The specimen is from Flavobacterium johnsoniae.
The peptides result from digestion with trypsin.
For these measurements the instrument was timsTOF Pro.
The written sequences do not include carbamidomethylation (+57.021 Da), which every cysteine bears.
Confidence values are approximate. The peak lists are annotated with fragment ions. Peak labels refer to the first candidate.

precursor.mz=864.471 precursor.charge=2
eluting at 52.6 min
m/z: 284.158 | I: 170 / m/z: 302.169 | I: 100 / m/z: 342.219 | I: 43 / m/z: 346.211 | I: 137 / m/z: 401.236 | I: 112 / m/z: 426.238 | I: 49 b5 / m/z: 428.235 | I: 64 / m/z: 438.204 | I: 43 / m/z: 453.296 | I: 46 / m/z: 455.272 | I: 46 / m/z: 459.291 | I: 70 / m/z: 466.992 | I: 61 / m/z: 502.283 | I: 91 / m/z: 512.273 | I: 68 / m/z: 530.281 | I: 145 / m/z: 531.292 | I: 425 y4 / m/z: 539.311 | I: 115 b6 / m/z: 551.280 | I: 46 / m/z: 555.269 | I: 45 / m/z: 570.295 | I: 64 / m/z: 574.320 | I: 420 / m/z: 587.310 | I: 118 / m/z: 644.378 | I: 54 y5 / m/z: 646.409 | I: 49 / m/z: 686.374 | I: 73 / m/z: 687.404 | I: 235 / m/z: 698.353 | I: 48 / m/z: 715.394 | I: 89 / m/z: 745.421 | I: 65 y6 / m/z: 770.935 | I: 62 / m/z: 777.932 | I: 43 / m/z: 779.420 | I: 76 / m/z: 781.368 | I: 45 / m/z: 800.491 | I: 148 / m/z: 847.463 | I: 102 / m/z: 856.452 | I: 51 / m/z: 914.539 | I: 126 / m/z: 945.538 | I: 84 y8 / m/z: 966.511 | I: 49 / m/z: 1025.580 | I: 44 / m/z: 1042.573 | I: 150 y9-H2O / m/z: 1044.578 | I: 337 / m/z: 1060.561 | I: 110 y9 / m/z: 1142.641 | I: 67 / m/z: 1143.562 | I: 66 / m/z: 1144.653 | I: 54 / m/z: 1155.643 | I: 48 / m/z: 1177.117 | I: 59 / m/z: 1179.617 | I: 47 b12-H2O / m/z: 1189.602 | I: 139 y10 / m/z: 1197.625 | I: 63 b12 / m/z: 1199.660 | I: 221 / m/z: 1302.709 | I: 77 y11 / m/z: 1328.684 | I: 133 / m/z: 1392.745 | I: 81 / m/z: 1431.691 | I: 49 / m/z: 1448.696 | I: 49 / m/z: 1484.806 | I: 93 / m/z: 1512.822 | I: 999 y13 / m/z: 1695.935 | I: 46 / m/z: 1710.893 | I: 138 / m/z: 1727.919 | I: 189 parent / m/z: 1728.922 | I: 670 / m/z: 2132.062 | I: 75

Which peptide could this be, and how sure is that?
SGAPLIEDVTTLPWTK, probability 0.99
Probably co-isolated: TSLVEGVENILNLQAK [z=2] - 302.169 = b3, 401.236 = b4, 459.291 = y4, 530.281 = b5, 686.374 = b7